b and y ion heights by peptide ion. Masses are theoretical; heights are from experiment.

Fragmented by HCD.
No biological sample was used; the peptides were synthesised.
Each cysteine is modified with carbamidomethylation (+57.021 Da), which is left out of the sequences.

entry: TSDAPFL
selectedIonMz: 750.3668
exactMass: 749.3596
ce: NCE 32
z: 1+
MZ: [189.087,279.170,304.114,375.151,376.223,447.260,472.204,619.272]
h: [6,33,31,11,100,9,7,2]
ion: ["b2","y2","b3","b4","y3","y4","b5","b6"]

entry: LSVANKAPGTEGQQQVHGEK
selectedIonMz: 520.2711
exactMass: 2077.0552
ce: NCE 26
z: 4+
MZ: [147.113,201.123,285.156,300.192,333.177,342.706,371.229,433.209,465.560,470.236,489.239,505.754,531.938,569.304,569.952,570.276,593.631,620.799,626.654,627.328,649.310,655.664,684.404,697.363,697.837,733.355,797.403,825.421,854.424,889.943,1010.501]
h: [5,32,1,1,10,1,1,1,21,14,4,17,1,5,18,24,66,3,100,52,44,99,9,6,61,22,7,5,3,6,2]
ion: ["y1","b2","y5++","b3","y3","b7++","b4","y12+++","y13+++","y4","y14+++","y9++","y15+++","y5","y16+++","y10++","y17+++","y11++","y18+++","b13++","y12++","y19+++","b7","y6","y13++","y14++","y15++","y7","y16++","y17++","y9"]

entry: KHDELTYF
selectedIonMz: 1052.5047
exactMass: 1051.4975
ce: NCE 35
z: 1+
MZ: [166.086,266.161,329.150,381.188,430.197,510.231,623.315,724.362,887.426,924.410]
h: [6,100,12,53,3,54,74,48,41,20]
ion: ["y1","b2","y2","b3","y3","b4","b5","b6","b7","y7"]

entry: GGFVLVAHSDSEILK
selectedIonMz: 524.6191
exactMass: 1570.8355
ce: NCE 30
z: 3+
MZ: [115.050,147.113,260.197,262.119,361.187,373.281,464.740,500.259,549.793,589.356,606.335,655.869,704.383,713.372,729.404,791.415,928.473,999.511,1098.579]
h: [5,21,13,33,8,4,30,33,34,6,100,49,7,5,8,22,14,15,4]
ion: ["b2","y1","y2","b3","b4","y3","y8++","y9++","y10++","y5","y11++","y12++","y6","b14++","y13++","y7","y8","y9","y10"]